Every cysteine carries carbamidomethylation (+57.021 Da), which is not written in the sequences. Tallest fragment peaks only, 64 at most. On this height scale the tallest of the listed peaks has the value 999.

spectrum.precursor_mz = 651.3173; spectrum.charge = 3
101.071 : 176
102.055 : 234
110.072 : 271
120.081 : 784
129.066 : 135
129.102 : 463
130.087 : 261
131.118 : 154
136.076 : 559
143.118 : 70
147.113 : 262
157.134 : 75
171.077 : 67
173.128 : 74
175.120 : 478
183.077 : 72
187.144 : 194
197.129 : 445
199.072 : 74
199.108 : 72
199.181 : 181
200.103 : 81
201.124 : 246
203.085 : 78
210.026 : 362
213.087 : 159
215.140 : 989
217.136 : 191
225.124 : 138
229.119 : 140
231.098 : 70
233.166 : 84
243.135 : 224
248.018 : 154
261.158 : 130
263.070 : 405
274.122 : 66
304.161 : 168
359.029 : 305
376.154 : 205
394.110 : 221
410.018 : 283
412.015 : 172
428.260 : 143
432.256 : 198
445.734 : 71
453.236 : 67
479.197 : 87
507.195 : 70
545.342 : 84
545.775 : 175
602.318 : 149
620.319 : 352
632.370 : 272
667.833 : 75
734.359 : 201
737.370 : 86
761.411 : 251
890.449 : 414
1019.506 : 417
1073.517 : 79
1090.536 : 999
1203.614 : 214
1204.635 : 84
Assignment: ELLDM(+15.99)MIAEEESLKER, good / ELLDMM(+15.99)IAEEESLKER, speculative
PTMs: oxidation on M5 | Monoisotopic mass: 1950.9278 Da | From protein: Protein regulator of cytokinesis 1 (PRC1, O43663) | Protein positions: 49-64 | Organism: Homo sapiens | Order not shown by the fragments: E1-L2, L3-M5
Fragment matches, assuming the first:
ion	m/z
y9	1090.536
a2	215.140
y1	175.120
y8	1019.506
y7	890.449
y5	632.370
y6	761.411
a1	102.055
b2	243.135
int(DM(+15.99)M)	394.110
y10	1203.614
int(LDM(+15.99))	376.154
y3	432.256
y9++	545.775
y2	304.161
y10++	602.318
b2-H2O	225.124
y4	545.342
y9-NH3	1073.517
y11++	667.833
y7++	445.734
int(LDM(+15.99)M)	507.195
b4-H2O	453.236

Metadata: Biological source: Homo sapiens. Conditions of this sample: material: purified centrosomes; extract: centrosome fraction; method: nanoLC-MS/MS, Q Exactive. Digestion of the proteins employed trypsin. The method of fragmentation was HCD.